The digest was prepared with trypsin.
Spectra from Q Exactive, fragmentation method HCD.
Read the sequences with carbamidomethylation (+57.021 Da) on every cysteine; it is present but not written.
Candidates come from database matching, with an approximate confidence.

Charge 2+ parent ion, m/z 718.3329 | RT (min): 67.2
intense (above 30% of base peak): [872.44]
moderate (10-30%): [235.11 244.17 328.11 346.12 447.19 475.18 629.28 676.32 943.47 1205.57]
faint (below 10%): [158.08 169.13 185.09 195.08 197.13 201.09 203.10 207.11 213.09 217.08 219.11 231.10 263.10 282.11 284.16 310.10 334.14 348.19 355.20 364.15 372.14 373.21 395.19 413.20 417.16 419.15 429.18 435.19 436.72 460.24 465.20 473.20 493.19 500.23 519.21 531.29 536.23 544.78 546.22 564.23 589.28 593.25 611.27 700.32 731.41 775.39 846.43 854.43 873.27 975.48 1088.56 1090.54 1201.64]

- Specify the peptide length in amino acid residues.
  13 amino acid residues.

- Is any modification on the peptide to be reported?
  The answer is no.

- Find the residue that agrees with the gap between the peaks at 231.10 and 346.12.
  It works out to 115.02, which fits aspartate (D) (residue mass 115.03).

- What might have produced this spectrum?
  ETDFAPVSESEPK
ID confidence: near certain

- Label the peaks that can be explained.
  169.13: int(PV-28); 197.13: int(PV); 203.10: a_2; 213.09: b_2-18; 217.08: int(TD); 219.11: int(FA); 231.10: b_2; 235.11: int(DF-28); 244.17: y_2; 263.10: int(DF); 284.16: int(PVS); 328.11: b_3-18; 334.14: int(DFA); 346.12: b_3; 355.20: y_3-18; 364.15: int(TDF); 373.21: y_3; 413.20: int(PVSE); 435.19: int(TDFA); 436.72: y_8^2+; 460.24: y_4; 465.20: a_4; 475.18: b_4-18; 493.19: b_4; 536.23: a_5; 546.22: b_5-18; 564.23: b_5; 589.28: y_5; 629.28: int(PVSESE); 676.32: y_6; 775.39: y_7; 854.43: y_8-18; 872.44: y_8; 943.47: y_9; 1090.54: y_10; 1205.57: y_11